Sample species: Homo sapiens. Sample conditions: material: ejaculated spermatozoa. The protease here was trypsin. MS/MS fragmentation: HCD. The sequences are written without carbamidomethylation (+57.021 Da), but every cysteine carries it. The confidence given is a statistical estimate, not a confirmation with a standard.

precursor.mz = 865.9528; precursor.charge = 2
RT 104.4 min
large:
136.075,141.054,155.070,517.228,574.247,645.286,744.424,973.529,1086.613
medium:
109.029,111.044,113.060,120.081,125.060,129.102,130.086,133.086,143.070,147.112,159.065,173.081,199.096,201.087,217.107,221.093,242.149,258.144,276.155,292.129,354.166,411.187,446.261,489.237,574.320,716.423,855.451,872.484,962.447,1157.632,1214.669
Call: (pyro)-QELYGALTQGLQGLEK, 0.99
Modifications: cyclisation to pyroglutamate on the N-terminus
Theoretical neutral mass: 1729.8887 Da
Precursor mass error: +1.4 ppm
Matched intensity: 63%
Protein's organism: Homo sapiens
Order not fixed by the main ion series: Q1-L3, G10-L11, G13-L14
Annotation: 136.08: immonium Y; 574.25: b_5; 973.53: y_9; 744.42: y_7; 1086.61: y_10; 517.23: b_4; 645.29: b_6; 446.26: y_4; 354.17: b_3; 1214.67: y_12; 147.11: y_1; 489.24: a_4; 872.48: y_8; 242.15: internal LQ; 855.45: y_8-NH3; 276.16: y_2; 292.13: internal YGA; 258.14: y_2-H2O; 129.10: y_1-H2O; 130.09: y_1-NH3; 574.32: y_5; 221.09: internal YG